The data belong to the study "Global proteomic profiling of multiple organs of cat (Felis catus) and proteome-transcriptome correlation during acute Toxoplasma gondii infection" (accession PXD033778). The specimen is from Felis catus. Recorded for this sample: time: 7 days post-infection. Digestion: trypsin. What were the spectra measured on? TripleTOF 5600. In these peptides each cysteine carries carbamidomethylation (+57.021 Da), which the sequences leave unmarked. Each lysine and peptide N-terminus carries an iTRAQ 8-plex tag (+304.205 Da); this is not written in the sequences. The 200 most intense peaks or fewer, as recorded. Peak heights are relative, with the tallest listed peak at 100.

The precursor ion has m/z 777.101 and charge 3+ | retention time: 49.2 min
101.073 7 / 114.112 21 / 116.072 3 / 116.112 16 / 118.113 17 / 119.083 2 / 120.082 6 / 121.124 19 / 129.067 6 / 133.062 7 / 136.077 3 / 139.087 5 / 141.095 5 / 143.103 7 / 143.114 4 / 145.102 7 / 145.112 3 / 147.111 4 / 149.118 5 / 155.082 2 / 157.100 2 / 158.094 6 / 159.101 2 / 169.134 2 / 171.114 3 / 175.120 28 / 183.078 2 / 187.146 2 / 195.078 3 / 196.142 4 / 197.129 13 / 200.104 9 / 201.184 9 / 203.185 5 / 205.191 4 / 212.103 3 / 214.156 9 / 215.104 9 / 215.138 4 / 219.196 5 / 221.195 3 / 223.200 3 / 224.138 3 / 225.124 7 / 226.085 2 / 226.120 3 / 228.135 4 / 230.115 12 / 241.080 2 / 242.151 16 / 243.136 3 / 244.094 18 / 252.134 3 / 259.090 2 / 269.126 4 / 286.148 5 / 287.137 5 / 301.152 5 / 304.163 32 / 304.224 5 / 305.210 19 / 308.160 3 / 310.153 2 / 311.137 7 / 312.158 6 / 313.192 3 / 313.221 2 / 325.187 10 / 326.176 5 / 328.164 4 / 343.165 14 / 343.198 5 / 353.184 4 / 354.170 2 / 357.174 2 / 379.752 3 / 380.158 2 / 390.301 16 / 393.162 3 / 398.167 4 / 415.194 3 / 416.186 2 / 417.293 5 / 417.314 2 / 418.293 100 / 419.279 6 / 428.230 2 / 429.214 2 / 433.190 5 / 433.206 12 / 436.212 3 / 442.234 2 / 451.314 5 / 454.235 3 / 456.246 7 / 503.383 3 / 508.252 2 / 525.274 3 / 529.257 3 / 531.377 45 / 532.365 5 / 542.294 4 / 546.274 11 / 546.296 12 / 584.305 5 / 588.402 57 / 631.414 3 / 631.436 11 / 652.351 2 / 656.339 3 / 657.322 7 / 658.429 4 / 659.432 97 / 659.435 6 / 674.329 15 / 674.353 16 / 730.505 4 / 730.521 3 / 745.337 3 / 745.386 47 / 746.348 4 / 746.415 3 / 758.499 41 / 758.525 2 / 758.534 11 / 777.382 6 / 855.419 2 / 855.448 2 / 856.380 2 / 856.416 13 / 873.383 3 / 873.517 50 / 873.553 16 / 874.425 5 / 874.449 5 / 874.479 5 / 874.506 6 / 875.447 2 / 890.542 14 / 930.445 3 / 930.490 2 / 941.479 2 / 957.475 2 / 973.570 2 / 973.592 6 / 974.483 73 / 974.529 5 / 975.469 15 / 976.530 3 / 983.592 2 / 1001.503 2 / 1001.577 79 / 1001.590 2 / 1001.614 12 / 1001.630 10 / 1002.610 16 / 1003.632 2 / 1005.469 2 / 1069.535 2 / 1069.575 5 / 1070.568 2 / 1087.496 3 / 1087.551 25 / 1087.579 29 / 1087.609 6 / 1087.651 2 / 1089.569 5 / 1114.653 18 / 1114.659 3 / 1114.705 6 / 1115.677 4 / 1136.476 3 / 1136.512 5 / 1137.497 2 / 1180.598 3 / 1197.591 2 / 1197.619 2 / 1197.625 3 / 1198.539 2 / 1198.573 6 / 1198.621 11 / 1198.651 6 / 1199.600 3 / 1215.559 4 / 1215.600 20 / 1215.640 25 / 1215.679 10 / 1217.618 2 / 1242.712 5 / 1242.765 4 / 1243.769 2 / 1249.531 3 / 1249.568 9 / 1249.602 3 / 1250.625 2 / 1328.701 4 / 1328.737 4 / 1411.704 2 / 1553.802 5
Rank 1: IIGAVDQIQLTQAQLEER
Estimated confidence: high
Modified residues: only the fixed ones
Calculated mass: 2328.2956 Da
Share of listed intensity explained: 54%
Backbone bonds with an ion: 16 of 17
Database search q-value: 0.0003
Neutral mass: 2328.281 Da
Annotation: 114.112 [tag reporter], 116.112 [tag reporter], 118.113 [tag reporter], 129.067 [internal GA], 158.094 [y1-NH3+], 171.114 [internal IG], 175.120 [y1+], 187.146 [internal LT-CO], 197.129 [internal LT-H2O], 200.104 [internal QA], 212.103 [internal TQ-H2O], 214.156 [internal QI-CO], 215.104 [internal VD], 215.138 [internal LT], 225.124 [internal LE-H2O], 228.135 [internal GAV], 230.115 [internal TQ], 242.151 [internal QI], 243.136 [internal LE], 244.094 [internal DQ], 286.148 [y2-H2O+], 287.137 [y2-NH3+], 301.152 [internal TQA], 304.163 [y2+], 325.187 [internal QLT-H2O], 328.164 [internal QAQ], 343.165 [internal VDQ], 343.198 [internal QLT], 390.301 [a1+], 415.194 [y3-H2O+], 416.186 [y3-NH3+], 418.293 [b1+], 429.214 [internal TQAQ], 433.206 [y3+], 442.234 [internal AQLE], 456.246 [internal VDQI], 503.383 [a2+], 529.257 [y4-NH3+], 531.377 [b2+], 546.296 [y4+], 588.402 [b3+], 656.339 [y5-H2O+], 657.322 [y5-NH3+], 659.435 [b4+], 674.353 [y5+], 745.386 [y6+], 758.499 [b5+], 855.448 [y7-H2O+], 856.416 [y7-NH3+], 873.553 [b6+], 957.475 [y8-NH3+], 974.483 [y8+], 983.592 [b7-H2O+], 1001.577 [b7+], 1069.575 [y9-H2O+], 1087.579 [y9+], 1114.659 [b8+], 1197.625 [y10-H2O+], 1198.621 [y10-NH3+], 1215.640 [y10+], 1242.712 [b9+], 1328.737 [y11+], 1553.802 [y13-H2O+]